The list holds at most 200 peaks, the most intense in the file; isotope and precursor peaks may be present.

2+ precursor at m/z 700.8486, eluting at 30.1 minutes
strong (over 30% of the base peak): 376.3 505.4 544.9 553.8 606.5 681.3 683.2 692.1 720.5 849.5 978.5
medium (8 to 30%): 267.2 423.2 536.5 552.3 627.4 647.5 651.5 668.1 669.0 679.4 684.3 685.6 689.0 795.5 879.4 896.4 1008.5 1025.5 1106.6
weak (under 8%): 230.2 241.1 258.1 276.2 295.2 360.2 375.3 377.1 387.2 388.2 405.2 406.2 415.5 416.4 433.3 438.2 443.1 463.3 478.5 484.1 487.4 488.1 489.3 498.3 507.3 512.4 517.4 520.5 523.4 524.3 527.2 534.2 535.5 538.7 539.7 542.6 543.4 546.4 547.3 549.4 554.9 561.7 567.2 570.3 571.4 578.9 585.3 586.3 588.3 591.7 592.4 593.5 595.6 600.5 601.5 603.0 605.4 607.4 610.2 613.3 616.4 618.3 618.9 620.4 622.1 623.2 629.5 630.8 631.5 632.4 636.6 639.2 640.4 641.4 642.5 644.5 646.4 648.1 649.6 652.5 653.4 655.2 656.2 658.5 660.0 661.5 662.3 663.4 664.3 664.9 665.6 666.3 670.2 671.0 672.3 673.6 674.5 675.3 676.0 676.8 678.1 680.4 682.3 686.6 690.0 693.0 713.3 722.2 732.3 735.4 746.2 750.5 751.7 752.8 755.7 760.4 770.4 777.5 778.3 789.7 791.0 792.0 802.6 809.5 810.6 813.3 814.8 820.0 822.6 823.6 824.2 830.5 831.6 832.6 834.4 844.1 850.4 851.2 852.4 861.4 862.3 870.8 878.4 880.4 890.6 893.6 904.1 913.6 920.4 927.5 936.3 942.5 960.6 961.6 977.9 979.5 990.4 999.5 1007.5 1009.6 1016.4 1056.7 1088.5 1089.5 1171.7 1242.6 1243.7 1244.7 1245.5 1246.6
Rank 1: FFQEENTEK[TMT6plex] (99%)
Modifications: a TMT 6/10/11-plex tag on K9
Formula: C60[13C]4H94N13[15N]O21
Explained intensity: 60%
Bond coverage: 8 of 8
Precursor neutral mass: 1399.683 Da
Order not shown by the fragments: none
Fragment ions: y1 +K[TMT6plex] at 376.3 | y2 +E at 505.4 | y3 +T at 606.5 | y4 +N at 720.5 | y5 +E at 849.5 | y6 +E at 978.5 | y7 +Q at 1106.6 | y7(2+) at 553.8 | y8(2+) +F at 627.4 | b2 +FF at 295.2 | b3 +Q at 423.2 | b4 +E at 552.3 | b5 +E at 681.3 | b6 +N at 795.5 | b7 +T at 896.4 | b8 +E at 1025.5 | y2-H2O at 487.4 | y6-H2O at 960.6 | y7-H2O(2+) at 544.9 | b3-H2O at 405.2 | b3-NH3 at 406.2 | b4-H2O at 534.2 | b5-H2O at 663.4 | b6-H2O at 777.5 | b7-H2O at 878.4 | b7-NH3 at 879.4 | b8-H2O at 1007.5 | b8-NH3 at 1008.5 | a2 at 267.2 | a4 at 524.3 | a5 at 653.4 | prec-H2O(2+) at 692.1 | y3 13C at 607.4 | b5 13C at 682.3 | y5 13C at 850.4 | b7-NH3 13C at 880.4 | y6 13C at 979.5 | b8-NH3 13C at 1009.6

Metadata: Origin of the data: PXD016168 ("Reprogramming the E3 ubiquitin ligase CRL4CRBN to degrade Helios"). This one is from Homo sapiens. Experimental condition: run type: fraction series; strain: Jurkat; material: cells; health: T-cell acute lymphoblastic leukemia cell line; time: 4 hours; tmt channels: vehicle (DMSO) x3, ALV1 1 µM, ALV2 1 µM; fraction: 16. Proteolysis: trypsin. Recorded with CID fragmentation (instrument: Orbitrap Fusion Lumos). Fragment masses are of low resolution, good to about 0.5 m/z.